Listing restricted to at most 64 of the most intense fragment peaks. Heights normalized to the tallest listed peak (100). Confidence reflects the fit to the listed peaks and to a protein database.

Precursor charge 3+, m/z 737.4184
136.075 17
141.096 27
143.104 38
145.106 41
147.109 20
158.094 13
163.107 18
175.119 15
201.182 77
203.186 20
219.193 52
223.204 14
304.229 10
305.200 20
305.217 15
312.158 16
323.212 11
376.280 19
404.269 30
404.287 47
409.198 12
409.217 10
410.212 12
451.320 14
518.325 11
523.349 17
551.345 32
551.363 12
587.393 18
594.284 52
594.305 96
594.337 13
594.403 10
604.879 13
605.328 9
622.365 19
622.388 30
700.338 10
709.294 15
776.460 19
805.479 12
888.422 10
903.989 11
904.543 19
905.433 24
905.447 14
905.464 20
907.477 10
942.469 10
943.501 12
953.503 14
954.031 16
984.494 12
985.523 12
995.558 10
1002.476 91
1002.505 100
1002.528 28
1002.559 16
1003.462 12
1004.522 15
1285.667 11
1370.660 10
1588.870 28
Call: (+304.21)-VFAPGK(+304.21)PPVDYQGAR
Conf.: high
Matched intensity: 36%
Cleavages seen: 8 of 14
Residues the ladder does not order: P4-G5, P8-D10, Y11-A14
What each peak is: 175.119: y1; 594.305: y5; 905.447: y8; 1002.505: y9; 1588.870: y12; 903.989: y14(2+); 404.287: b1; 551.345: b2; 622.388: b3; 776.460: b5; 604.879: b6(2+); 158.094: y1-NH3; 888.422: y8-NH3; 984.494: y9-H2O; 376.280: a1; 523.349: a2; 594.403: a3; 312.158: internal PVD; 136.075: imm Y

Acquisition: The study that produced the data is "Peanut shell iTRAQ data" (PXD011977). Species sampled: Arachis hypogaea. Sample conditions: run type: fraction series; material: shell; extract: high-pH reversed-phase peptide fraction; itraq channels: mixed treatment conditions. Digestion enzyme: trypsin. Instrument | TripleTOF 5600.